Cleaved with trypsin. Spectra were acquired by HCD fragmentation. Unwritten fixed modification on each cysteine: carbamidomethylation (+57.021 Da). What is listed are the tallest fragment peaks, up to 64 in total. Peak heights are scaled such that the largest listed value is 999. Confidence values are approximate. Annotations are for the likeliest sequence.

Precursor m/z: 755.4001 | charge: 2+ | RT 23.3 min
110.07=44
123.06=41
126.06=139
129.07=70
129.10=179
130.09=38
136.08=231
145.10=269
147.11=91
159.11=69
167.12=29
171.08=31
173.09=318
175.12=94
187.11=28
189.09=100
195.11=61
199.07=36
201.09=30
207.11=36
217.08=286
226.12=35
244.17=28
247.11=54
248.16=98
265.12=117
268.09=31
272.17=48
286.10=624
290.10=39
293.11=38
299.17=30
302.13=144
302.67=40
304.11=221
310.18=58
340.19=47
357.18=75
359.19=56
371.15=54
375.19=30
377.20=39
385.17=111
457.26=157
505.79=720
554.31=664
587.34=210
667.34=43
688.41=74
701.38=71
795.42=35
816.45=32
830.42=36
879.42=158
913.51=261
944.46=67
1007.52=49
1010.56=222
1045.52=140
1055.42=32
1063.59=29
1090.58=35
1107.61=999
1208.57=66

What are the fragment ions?
175.12 y1
272.17 y2
816.45 y7
913.51 y8
457.26 y8++
1010.56 y9
505.79 y9++
1107.61 y10
554.31 y10++
217.08 b2
304.11 b3
1090.58 y10-NH3
199.07 b2-H2O
286.10 b3-H2O
385.17 b4-H2O
189.09 a2
159.11 int(SV-CO)
167.12 int(PP-CO)
187.11 int(SV)
195.11 int(PP)
226.12 int(PQ)

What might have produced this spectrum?
SESVPPPQTTTLPR (confidence 99%)
Further peaks fit a co-eluting peptide: TAEYTNENPLETK, charge 2, m/z 755.36; its peaks: y1 147.11, b2 173.09, y2 248.16, b3 302.13, y3 377.20, y5 587.34, y6 701.38, y7 830.42, y8 944.46, y9 1045.52, y10 1208.57